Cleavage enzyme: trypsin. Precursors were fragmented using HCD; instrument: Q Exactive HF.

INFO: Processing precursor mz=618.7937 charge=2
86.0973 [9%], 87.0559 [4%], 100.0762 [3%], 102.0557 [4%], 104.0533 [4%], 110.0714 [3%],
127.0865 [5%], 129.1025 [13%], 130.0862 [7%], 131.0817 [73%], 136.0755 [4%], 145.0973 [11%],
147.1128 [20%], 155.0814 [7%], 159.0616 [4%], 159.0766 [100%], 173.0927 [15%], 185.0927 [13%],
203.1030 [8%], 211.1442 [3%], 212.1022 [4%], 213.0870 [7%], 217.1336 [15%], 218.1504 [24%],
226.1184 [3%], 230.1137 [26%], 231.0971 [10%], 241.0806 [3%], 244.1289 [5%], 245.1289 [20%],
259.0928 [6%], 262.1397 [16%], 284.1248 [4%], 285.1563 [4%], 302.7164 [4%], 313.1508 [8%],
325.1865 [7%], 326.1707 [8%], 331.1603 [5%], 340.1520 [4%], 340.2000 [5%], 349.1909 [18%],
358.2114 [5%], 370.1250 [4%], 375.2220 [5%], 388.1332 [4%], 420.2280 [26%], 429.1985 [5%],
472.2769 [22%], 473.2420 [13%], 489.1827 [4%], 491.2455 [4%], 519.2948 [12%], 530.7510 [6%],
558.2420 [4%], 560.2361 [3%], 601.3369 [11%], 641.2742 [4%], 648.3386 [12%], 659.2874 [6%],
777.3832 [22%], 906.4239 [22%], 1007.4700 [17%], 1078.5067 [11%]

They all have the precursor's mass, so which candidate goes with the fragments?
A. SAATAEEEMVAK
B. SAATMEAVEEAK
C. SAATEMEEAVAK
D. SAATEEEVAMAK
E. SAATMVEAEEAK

Result: D, SAATEEEVAMAK.

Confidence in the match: 0.99
Peak identities: Imm-E = 102.06, Imm-M = 104.05, y(1)-18 = 129.10, y(1)-17 = 130.09, a(2) = 131.08, internal AT-28 = 145.10, y(1) = 147.11, internal AT-18 = 155.08, b(2) = 159.08, internal AT = 173.09, internal TE-28 = 203.10, b(3)-18 = 212.10, internal TE-18 = 213.09, y(2) = 218.15, internal AAT-18 = 226.12, b(3) = 230.11, internal TE = 231.10, internal EE-18 = 241.08, internal AAT = 244.13, internal EE = 259.09, b(4)-18 = 313.15, b(4) = 331.16, y(3) = 349.19, internal EEE-18 = 370.13, internal EEE = 388.13, y(4) = 420.23, internal EEVA = 429.20, internal TEEE = 489.18, y(5) = 519.29, y(10)-18^2 = 530.75, y(6) = 648.34, y(7) = 777.38, y(8) = 906.42, y(9) = 1007.47, y(10) = 1078.51